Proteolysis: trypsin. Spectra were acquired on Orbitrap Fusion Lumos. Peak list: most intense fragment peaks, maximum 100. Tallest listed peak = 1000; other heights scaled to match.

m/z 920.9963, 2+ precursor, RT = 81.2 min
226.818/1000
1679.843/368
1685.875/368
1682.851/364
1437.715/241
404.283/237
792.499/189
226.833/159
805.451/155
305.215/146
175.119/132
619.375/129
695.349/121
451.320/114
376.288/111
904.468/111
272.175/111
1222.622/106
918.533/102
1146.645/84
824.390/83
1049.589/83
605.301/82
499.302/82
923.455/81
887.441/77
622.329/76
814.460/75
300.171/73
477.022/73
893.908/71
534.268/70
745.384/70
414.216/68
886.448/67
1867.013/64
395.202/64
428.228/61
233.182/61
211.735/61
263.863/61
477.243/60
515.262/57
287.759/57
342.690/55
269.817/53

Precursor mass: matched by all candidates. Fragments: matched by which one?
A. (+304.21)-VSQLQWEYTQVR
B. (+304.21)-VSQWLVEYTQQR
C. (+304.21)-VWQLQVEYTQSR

Choice B, (+304.21)-VSQWLVEYTQQR.

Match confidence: confident, 99%
Assigned peaks:
1437.715: y11
404.283: b1
805.451: b4
305.215: tag ion
175.119: y1
619.375: b3
695.349: y5
376.288: a1
1222.622: y9
918.533: b5
1146.645: b7
824.390: y6
923.455: y7
414.216: y3-NH3
428.228: int(QWL)
515.262: y4-NH3